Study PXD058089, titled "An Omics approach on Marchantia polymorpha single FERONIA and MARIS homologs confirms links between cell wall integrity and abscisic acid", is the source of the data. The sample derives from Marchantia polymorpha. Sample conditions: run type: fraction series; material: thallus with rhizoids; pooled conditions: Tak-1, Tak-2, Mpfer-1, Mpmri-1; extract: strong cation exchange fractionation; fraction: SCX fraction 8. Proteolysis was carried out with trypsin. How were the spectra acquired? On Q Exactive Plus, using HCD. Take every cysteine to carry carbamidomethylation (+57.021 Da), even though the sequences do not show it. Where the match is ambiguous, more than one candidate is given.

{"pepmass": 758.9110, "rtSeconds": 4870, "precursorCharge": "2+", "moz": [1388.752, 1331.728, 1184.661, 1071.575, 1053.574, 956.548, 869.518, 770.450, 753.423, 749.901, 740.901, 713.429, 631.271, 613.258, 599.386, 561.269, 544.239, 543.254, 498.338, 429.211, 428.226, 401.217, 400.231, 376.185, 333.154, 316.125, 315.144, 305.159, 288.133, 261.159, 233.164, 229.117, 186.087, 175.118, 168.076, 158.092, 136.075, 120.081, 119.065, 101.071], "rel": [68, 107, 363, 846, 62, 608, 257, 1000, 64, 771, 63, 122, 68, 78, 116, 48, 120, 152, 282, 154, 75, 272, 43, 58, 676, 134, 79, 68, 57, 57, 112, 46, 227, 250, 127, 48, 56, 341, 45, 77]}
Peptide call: QGFIDSVGNTPLIR [confident]
Modifications: none; Elemental formula: C67H109N19O21; Backbone bonds with an ion: 11 of 13; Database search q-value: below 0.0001
Matched peaks: y7 at 770.450 | y10 at 1071.575 | precursor-H2O(2+) at 749.901 | b3 at 333.154 | y9 at 956.548 | y11 at 1184.661 | imm. F at 120.081 | y4 at 498.338 | y8 at 869.518 | y1 at 175.118 | b2 at 186.087 | b4-NH3 at 429.211 | b5-H2O at 543.254 | b3-NH3 at 316.125 | b2-H2O at 168.076 | y6 at 713.429 | b5-NH3 at 544.239 | y5 at 599.386 | internal-FI-CO at 233.164 | y12 at 1331.728 | b3-H2O at 315.144 | a1 at 101.071 | b4-H2O at 428.226 | a3 at 305.159 | b6-NH3 at 631.271 | y13 at 1388.752 | y7-NH3 at 753.423 | y10-H2O at 1053.574 | internal-FID at 376.185 | internal-FI at 261.159 | b5 at 561.269 | a2 at 158.092 | internal-ID at 229.117